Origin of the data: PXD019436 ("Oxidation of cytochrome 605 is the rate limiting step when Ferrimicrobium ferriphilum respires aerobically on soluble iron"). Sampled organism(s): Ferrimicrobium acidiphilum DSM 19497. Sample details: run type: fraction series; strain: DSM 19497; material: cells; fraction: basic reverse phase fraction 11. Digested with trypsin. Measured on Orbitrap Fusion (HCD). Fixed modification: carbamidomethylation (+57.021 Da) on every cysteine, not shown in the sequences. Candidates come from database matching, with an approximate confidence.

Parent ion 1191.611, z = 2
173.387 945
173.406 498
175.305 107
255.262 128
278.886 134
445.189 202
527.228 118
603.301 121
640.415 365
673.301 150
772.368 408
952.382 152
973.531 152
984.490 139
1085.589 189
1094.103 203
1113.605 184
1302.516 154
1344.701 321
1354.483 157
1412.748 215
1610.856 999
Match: GCQVVDLPTPMASTGIDPVLVGR
Match probability: 0.60
Close rivals: something unlisted (0.40)
Measured neutral mass: 2381.207 Da
Assignments:
- b4, 445.189
- b5-17, 527.228
- y6, 640.415
- b7, 772.368
- y11, 1113.605
- y14, 1412.748
- y16, 1610.856